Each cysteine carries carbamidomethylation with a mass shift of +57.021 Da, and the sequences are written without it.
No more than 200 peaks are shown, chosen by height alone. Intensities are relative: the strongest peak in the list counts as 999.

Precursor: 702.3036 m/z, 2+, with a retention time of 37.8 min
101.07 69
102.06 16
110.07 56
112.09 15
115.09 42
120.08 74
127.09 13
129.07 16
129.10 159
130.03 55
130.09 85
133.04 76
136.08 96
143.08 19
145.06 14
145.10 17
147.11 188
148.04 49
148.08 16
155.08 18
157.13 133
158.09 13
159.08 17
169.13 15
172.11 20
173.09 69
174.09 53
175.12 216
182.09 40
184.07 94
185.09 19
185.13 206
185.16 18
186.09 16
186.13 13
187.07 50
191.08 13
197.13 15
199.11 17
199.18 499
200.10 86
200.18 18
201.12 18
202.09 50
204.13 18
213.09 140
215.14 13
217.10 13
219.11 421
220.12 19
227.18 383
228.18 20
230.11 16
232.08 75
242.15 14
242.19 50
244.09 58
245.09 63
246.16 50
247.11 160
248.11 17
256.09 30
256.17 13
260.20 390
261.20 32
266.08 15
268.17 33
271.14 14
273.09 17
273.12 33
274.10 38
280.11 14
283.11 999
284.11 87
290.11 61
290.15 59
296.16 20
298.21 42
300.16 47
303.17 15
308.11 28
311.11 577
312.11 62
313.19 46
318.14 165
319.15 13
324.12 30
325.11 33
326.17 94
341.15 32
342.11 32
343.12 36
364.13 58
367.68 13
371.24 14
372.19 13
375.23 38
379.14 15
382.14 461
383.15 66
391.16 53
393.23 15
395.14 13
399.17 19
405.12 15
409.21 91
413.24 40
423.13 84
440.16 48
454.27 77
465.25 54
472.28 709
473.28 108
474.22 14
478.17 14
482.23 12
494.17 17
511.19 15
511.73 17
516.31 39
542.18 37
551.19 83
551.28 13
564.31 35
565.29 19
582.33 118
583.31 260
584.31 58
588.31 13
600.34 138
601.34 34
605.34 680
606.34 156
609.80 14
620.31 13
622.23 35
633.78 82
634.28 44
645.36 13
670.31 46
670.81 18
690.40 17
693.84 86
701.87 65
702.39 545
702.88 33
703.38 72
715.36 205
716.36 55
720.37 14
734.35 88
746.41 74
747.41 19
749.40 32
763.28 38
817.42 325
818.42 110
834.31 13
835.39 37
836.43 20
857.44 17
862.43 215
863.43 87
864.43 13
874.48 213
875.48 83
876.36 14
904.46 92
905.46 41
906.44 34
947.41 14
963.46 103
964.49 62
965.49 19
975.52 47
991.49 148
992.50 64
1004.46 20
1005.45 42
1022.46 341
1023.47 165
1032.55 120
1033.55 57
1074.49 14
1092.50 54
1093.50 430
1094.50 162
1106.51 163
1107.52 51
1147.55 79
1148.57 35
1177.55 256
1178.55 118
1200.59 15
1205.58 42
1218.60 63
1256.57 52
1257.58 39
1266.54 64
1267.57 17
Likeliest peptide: M[Oxidation]YACFDQPDLK
Assignment confidence: 99%
Monoisotopic mass: 1402.5897 Da
Matched intensity: 47%
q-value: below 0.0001
Source protein: Aminopeptidase N (FRAAL1858, Q0RPM3)
Location: 133-143
Observed mass: 1402.593 Da
Ion assignments:
283.11,a2
472.28,y4
311.11,b2
382.14,b3
1093.50,y9
260.20,y2
1022.46,y8
583.31,y5-17
862.43,y7
715.36,y6
147.11,y1
318.14,b3-64
1023.47,y8 iso1
1094.50,y9 iso1
247.11,b2-64
129.10,y1-18
213.09,internal PD
600.34,y5
582.33,y5-18
473.28,y4 iso1
136.08,imm. Y
326.17,internal PDL
284.11,a2 iso1
863.43,y7 iso1
130.09,y1-17
423.13,internal CFD
551.19,internal CFDQ
454.27,y4-18
133.04,imm. C(cam)
232.08,internal AC
120.08,imm. F
101.07,imm. Q
383.15,b3 iso1
312.11,b2 iso1
364.13,b3-18
584.31,y5-17 iso1
244.09,internal DQ
391.16,internal FDQ
1256.57,y10
242.19,y2-18
1005.45,y8-17
1257.58,y10 iso1
375.23,y3
542.18,b4
601.34,y5 iso1
261.20,y2 iso1
341.15,internal DQP
308.11,internal CF
185.09,internal PD-28
248.11,b2-64 iso1
511.73,y8(2+)
494.17,internal ACFD
379.14,internal ACF
319.15,b3-64 iso1
395.14,internal YAC
864.43,y7 iso2
Likely also present: LLADSSPDPVYAR, charge 2, m/z 702.36; its peaks: y1 175.12, b2 227.18, y2 246.16, b3 298.21, b4 413.24, y5 605.34, y6 720.37, y7 817.42, y8 904.46, y9 991.49, y10 1106.51, y11 1177.55

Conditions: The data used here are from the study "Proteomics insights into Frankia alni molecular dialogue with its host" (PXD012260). Sample species: Frankia alni ACN14a. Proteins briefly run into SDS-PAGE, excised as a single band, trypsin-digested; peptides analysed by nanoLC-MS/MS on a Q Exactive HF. Protein digestion was performed with trypsin.